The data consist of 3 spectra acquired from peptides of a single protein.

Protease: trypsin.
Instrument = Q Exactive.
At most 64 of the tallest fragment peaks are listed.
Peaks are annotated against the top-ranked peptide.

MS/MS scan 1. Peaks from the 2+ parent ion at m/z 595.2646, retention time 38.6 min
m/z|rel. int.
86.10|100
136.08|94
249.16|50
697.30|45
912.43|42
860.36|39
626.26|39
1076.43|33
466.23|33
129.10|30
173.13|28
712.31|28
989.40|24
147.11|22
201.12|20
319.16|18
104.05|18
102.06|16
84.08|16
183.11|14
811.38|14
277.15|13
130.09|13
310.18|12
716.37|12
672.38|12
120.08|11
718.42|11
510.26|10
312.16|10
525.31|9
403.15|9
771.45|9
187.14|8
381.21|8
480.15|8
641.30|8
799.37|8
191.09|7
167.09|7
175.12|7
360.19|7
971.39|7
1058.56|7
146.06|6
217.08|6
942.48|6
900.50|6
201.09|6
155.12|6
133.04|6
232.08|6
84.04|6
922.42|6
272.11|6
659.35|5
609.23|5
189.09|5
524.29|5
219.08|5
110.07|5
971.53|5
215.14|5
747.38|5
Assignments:
- 147.11: y1 +K
- 319.16: y3 +GD
- 466.23: y4 +F
- 626.26: y5 +C(+57.02)
- 697.30: y6 +A
- 860.36: y7 +Y
- 989.40: y8 +E
- 1076.43: y9 +S
- 201.12: b2 +LS
- 129.10: y1-18
- 130.09: y1-17
- 609.23: y5-17
- 971.39: y8-18
- 183.11: b2-18
- 312.16: b3-18
- 173.13: a2
- 189.09: int(SE-28)
- 217.08: int(SE)
- 232.08: int(AC(+57.02))
- 480.15: int(C(+57.02)FGD)
- 84.04: imm E-18
- 84.08: imm K-17
- 86.10: imm L/I
- 102.06: imm E
- 120.08: imm F
- 133.04: imm C(cam)
- 136.08: imm Y
Best match: LSEYAC(+57.02)FGDK [0.99]
Probable co-eluting peptide: YLTVSDEAYK/2 at m/z 594.79, with b2 277.15, y2 310.18, y3 381.21, y4 510.26, y6 712.31, y7 811.38, y8 912.43

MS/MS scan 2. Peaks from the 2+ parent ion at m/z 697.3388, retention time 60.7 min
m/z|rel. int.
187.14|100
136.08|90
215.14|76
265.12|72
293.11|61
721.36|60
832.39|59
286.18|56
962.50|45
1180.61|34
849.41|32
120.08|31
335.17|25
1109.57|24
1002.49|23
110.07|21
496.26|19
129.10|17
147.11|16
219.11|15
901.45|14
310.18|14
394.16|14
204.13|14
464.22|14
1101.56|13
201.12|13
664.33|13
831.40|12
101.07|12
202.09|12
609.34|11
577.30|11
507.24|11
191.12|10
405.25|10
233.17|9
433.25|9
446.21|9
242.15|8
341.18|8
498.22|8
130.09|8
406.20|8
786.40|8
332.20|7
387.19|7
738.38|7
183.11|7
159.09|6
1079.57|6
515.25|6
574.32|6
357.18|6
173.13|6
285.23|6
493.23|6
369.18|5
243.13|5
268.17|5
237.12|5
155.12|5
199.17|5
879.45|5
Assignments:
- 147.11: y1 +K
- 310.18: y2 +Y
- 496.26: y3 +W
- 609.34: y4 +L
- 738.38: y5 +E
- 901.45: y6 +Y
- 1002.49: y7 +T
- 1101.56: y8 +V
- 293.11: b2 +YE
- 493.23: b4 +VT
- 129.10: y1-18
- 130.09: y1-17
- 721.36: y5-17
- 265.12: a2
- 394.16: int(TYE)
- 406.20: int(YEL)
- 507.24: int(TYEL)
- 136.08: imm Y
- 159.09: imm W
Best match: YEVTYELWYK [0.99]
Probable co-eluting peptide: TLAFIQGSLEMGK/2 at m/z 697.87, with y2 204.13, b2 215.14, b3 286.18, y3 335.17, b4 433.25, y4 464.22, y5 577.30, y6 664.33, y8 849.41, y9 962.50, y10 1109.57, y11 1180.61

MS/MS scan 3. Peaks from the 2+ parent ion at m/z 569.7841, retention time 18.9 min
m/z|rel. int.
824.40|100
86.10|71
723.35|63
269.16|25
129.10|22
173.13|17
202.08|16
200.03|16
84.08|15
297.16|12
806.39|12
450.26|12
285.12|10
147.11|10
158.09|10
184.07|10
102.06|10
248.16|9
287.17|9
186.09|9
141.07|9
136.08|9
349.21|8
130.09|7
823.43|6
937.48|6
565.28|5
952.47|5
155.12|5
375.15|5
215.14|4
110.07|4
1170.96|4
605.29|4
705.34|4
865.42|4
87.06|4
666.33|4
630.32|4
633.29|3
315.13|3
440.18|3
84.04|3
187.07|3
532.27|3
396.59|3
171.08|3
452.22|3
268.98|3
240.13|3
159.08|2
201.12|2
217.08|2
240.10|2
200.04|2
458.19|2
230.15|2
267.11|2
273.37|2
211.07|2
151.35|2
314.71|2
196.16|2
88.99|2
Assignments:
- 147.11: y1 +K
- 248.16: y2 +T
- 349.21: y3 +T
- 450.26: y4 +T
- 565.28: y5 +D
- 666.33: y6 +T
- 723.35: y7 +G
- 824.40: y8 +T
- 937.48: y9 +I
- 202.08: b3 +GGS
- 129.10: y1-18
- 130.09: y1-17
- 230.15: y2-18
- 705.34: y7-18
- 806.39: y8-18
- 184.07: b3-18
- 297.16: b4-18
- 87.06: a2
- 141.07: int(TG-18)
- 159.08: int(TG)
- 173.13: int(SI-28)
- 201.12: int(SI)
- 215.14: int(IT)
- 217.08: int(TD)
- 375.15: int(TGTD)
- 84.08: imm K-17
- 86.10: imm L/I
Best match: GGSITGTDTTTK [0.99]

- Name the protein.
  Sulfatase-modifying factor enzyme-like domain-containing protein (TPHV1_80003, A0A0B7H1Y9, Treponema phagedenis).

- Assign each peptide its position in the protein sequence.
  GGSITGTDTTTK (51-62), YEVTYELWYK (87-96), LSEYACFGDK (237-246).

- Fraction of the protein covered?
  32 of 359 residues, which is 9%.